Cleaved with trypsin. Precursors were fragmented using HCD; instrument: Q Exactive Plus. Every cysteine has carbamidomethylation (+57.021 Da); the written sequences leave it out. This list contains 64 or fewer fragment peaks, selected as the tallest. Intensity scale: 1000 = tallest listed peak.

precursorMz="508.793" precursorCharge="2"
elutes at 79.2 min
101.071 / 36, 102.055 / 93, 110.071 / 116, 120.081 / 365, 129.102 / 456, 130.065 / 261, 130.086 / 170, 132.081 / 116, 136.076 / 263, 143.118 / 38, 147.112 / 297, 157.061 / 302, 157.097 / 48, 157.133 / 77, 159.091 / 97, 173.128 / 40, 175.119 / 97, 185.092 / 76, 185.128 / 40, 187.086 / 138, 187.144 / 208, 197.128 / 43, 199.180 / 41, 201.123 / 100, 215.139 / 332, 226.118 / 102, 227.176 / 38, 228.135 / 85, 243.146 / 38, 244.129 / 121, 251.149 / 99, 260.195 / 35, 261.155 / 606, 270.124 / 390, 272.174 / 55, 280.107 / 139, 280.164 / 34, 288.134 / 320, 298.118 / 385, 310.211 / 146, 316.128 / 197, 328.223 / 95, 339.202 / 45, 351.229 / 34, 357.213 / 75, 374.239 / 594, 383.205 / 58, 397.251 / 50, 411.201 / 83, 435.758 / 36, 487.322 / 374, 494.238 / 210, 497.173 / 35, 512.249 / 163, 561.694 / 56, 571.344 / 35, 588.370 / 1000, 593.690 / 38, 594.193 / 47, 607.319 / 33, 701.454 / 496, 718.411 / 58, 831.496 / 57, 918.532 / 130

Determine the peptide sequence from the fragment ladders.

For precursor m/z 508.793 and charge 2+: neutral mass 1015.571 Da.

y series | from C-terminus | start H2O + H+ (19.018):
y1 147.112: +128.094 = K
y2 261.155: +114.043 = N
y3 374.239: +113.084 = L/I
y4 487.322: +113.083 = L/I
y5 588.370: +101.048 = T
y6 701.454: +113.084 = L/I
Gap from the last y ion to MH+: 315.12 = a gap that may be E + W (this step gives no order)

These steps get as far as [315.12 Da]LTLLNK, leaving the gaps open. Any L could be I.

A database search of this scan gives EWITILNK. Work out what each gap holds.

EW accounts for the 315.12 gap (calc. 315.122).
The peptide's calculated mass is 1015.570 Da.

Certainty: 99%
Fragment ions:
147.11 → y1 +K
261.16 → y2 +N
374.24 → y3 +L
487.32 → y4 +I
588.37 → y5 +T
701.45 → y6 +I
351.23 → y6^2
316.13 → b2 +EW
129.10 → y1-H2O
130.09 → y1-NH3
243.15 → y2-H2O
244.13 → y2-NH3
357.21 → y3-NH3
571.34 → y5-NH3
435.76 → y7-NH3^2
298.12 → b2-H2O
411.20 → b3-H2O
512.25 → b4-H2O
102.06 → a1
288.13 → a2
187.14 → int. IT-CO
197.13 → int. IT-H2O
199.18 → int. IL-CO
215.14 → int. IT
227.18 → int. IL
228.14 → int. LN
310.21 → int. ITI-H2O
328.22 → int. ITI
159.09 → imm W